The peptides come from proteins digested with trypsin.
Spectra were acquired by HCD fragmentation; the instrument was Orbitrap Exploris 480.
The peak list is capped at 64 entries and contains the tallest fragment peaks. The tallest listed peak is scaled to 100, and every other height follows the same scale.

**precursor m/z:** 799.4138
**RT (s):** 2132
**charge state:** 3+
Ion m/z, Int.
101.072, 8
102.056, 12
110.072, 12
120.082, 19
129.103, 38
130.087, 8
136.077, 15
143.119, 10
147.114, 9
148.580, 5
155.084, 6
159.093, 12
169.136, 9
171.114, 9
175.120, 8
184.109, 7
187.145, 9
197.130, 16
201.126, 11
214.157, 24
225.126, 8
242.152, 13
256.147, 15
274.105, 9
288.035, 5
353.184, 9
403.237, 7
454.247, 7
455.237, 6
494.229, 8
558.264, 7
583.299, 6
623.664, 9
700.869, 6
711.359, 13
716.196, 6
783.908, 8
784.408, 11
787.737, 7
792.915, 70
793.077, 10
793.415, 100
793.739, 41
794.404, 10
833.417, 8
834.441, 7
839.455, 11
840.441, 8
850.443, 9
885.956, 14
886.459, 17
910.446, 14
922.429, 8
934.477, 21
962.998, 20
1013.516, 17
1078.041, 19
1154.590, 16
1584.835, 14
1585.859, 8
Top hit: QLETGPWPSFVSDIKQEAAHR
Confidence: 0.99
Error: +11.5 ppm
Share of listed intensity explained: 64%
Bonds covered: 12 of 20
Source protein: Dissimilatory-type sulfite reductase subunit alpha (dsrA, A0A4P6I528)
Protein positions: 11-31
Neutral mass: 2395.220 Da
Residues whose order the peaks leave open: Q1-L2, P8-S9, F10-V11, S12-I14, E17-H20
Labelled peaks: a1+ 101.072, immonium E 102.056, immonium H 110.072, immonium F 120.082, internal GP 155.084, immonium W 159.093, y1+ 175.120, a2+ 214.157, b2-NH3+ 225.126, b2+ 242.152, b3-H2O+ 353.184, y5+ 583.299, y12++ 700.869, y6+ 711.359, y14-H2O++ 783.908, y14-NH3++ 784.408, y14++ 792.915, precursor-H2O+++ 793.415, precursor-NH3+++ 793.739, b15-H2O++ 834.441, y7+ 839.455, y15++ 885.956, y15++ isotope 886.459, y16++ 934.477, y17++ 962.998, y18++ 1013.516, y19++ 1078.041, y10+ 1154.590, y14+ 1584.835